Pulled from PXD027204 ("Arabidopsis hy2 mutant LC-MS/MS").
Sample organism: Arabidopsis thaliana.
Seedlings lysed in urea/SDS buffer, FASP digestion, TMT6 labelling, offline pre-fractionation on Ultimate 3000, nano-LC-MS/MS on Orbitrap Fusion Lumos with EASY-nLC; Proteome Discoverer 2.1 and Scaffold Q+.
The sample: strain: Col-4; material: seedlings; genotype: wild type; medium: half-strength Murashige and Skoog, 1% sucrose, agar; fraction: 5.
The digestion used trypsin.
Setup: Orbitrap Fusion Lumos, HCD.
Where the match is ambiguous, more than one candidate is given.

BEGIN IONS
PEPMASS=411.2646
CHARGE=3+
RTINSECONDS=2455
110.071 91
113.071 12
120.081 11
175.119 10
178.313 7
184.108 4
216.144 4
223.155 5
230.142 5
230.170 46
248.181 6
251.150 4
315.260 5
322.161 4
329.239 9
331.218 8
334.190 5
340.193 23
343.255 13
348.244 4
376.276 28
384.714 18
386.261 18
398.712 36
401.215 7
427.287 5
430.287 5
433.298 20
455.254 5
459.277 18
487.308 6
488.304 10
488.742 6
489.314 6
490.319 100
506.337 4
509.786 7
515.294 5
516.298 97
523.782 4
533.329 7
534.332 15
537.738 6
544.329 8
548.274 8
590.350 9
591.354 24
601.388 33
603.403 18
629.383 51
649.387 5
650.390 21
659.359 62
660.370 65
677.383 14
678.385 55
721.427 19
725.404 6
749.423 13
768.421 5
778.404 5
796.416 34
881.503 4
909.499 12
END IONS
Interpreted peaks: 376.276 [y1+ +K(tmt)] | 433.298 [y2+ +G] | 490.319 [y3+ +G] | 603.403 [y4+ +I] | 331.218 [b1+ +(tmt)-T] | 459.277 [b2+ +Q] | 516.298 [b3+ +G] | 629.383 [b4+ +L] | 488.304 [a3+] | 601.388 [a4+] | 230.170 [cleaved tag]
Peptide: (tmt)-TQGLIGGK(tmt) (very strong, 99%)
Chemical formula: C49[13C]8H100N12[15N]2O15; Calculated monoisotopic mass: 1230.7702 Da; Backbone bonds with an ion: 7 of 7; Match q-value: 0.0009; Precursor neutral mass: 1230.772 Da; Order not fixed by the main ion series: none